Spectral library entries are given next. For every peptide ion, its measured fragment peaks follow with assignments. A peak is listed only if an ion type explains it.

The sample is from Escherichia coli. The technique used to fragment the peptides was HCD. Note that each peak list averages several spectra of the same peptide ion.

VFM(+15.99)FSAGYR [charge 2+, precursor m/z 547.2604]
1. 120.081,100 [immonium F]
2. 136.076,5 [immonium Y]
3. 158.092,3 [y1-NH3]
4. 175.119,9 [y1]
5. 219.150,29 [a2]
6. 247.145,11 [b2]
7. 378.180,3 [y3-NH3]
8. 394.177,3 [b3]
9. 395.199,5 [y3]
10. 449.211,4 [y4-NH3]
11. 466.240,12 [y4]
12. 515.259,3 [p-CH4SO 2+]
13. 553.276,22 [y5]
14. 683.330,3 [y6-NH3]
15. 700.342,36 [y6]
16. 756.330,2 [b7]
17. 783.380,23 [y7-CH4SO]
18. 847.380,9 [y7]
19. 848.372,3 [y7 isotope]
20. 930.441,3 [y8-CH4SO]
Estimated confidence: 0.99

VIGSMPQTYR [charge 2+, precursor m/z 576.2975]
1. 101.071,3 [immonium Q]
2. 104.053,3 [immonium M]
3. 136.076,10 [immonium Y]
4. 158.092,3 [y1-NH3]
5. 171.113,3 [int. IG]
6. 175.119,18 [y1]
7. 185.165,65 [a2]
8. 213.160,16 [b2]
9. 226.119,5 [int. PQ]
10. 240.135,3 [int. IGS-H2O]
11. 258.145,4 [int. IGS]
12. 270.181,3 [b3]
13. 327.166,3 [int. PQT]
14. 332.674,6 [y5 2+]
15. 339.203,4 [b4-H2O]
16. 567.285,3 [y4]
17. 647.316,5 [y5-NH3]
18. 664.343,43 [y5]
19. 795.382,8 [y6]
20. 882.415,8 [y7]
21. 921.424,4 [y8-H2O]
22. 922.416,3 [y8-NH3]
23. 939.437,100 [y8]
24. 1052.521,7 [y9]
Estimated confidence: 0.99